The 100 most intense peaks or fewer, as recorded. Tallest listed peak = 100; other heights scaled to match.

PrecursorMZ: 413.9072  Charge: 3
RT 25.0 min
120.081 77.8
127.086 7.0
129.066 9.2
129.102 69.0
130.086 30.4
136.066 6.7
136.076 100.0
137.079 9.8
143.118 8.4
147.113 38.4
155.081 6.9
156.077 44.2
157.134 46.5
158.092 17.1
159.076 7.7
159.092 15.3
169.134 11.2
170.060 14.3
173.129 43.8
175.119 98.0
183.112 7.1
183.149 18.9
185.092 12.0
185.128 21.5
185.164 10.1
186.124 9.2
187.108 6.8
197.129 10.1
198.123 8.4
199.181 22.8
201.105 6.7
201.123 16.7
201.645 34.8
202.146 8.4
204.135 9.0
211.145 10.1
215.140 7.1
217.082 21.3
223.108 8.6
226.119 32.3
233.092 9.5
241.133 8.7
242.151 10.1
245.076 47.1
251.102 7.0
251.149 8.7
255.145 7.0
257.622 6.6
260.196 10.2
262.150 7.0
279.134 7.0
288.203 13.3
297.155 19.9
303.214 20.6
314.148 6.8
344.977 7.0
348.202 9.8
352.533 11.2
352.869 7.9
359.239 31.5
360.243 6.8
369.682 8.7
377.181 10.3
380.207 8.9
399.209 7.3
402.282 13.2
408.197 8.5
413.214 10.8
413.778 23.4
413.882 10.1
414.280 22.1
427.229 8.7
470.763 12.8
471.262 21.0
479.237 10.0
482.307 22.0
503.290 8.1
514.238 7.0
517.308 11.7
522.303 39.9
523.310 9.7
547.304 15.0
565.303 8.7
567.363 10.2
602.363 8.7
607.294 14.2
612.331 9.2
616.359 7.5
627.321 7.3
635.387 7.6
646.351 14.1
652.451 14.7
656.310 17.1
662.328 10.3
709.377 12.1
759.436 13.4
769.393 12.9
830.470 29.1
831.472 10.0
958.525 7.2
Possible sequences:
#1 LAPQALEDVKR 0.99
Mods: none; Bond coverage: 9 of 10; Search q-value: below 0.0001; Precursor neutral mass: 1238.700 Da; Stretches of unproven order: L1-A2
Peaks accounted for: 175.119 y1, 157.134 a2, 201.645 y3^2+, 830.470 y7, 185.128 b2, 303.214 y2, 297.155 APQ internal, 158.092 y1-NH3, 646.351 y5, 759.436 y6, 402.282 y3, 470.763 y8-H2O^2+, 517.308 y4, 352.533 y9^3+, 831.472 y7 M+1, 202.146 y3^2+ M+1, 352.869 y9^3+ M+1, 958.525 y8

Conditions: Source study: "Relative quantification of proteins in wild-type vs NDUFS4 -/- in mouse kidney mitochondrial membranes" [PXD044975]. Sample origin: Mus musculus. Recorded for this sample: material: kidney mitochondrial membranes; genotype: wild type; health: healthy; time: age 4-5 weeks. Proteolysis: trypsin. Mass spectrometer: Q Exactive HF. Fragmentation method: HCD.